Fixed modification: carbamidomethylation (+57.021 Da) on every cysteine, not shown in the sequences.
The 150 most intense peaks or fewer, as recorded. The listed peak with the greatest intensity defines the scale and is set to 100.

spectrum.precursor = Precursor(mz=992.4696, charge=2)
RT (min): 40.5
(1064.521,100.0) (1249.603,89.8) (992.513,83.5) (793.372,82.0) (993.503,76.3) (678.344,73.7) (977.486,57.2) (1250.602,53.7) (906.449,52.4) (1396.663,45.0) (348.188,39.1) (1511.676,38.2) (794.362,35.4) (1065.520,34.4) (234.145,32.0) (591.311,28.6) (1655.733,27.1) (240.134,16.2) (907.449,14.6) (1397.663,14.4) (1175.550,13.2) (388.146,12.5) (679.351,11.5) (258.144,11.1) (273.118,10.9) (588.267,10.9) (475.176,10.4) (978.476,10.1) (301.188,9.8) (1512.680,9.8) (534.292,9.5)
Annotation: 234.145 [y2+]; 348.188 [y3+]; 534.292 [y5+]; 591.311 [y6+]; 678.344 [y7+]; 793.372 [y8+]; 906.449 [y9+]; 977.486 [y10+]; 1064.521 [y11+]; 1249.603 [y13+]; 1396.663 [y14+]; 1511.676 [y15+]; 1655.733 [y17+]; 258.144 [b3+]; 588.267 [b7+]; 1175.550 [y12-NH3+]; 240.134 [b3-H2O+]; 273.118 [int(GQS)]; 679.351 [y7+ M+1]; 907.449 [y9+ M+1]; 1065.520 [y11+ M+1]; 1250.602 [y13+ M+1]; 1397.663 [y14+ M+1]; 1512.680 [y15+ M+1]
Peptide call: LSGAGSDFGQSAIDSGSVNSK
Assignment confidence: 99%
Chemical formula: C81H130N24O34
Error: +3.3 ppm
Explained intensity: 79%
Bonds covered: 14 of 20
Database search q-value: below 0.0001
Protein match: ABC transporter, permease protein (BruAb1_0008, Q57G03)
Position in protein: 53-73
Residues the ladder does not order: L1-G3, G5-S6, G9-Q10, S17-V18, S20-K21

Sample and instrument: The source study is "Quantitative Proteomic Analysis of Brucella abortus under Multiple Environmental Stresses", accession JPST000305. Organism(s): Brucella abortus. Sample conditions: strain: 104-M; material: cells. Proteins were subjected to digestion with trypsin. Which instrument? Q Exactive.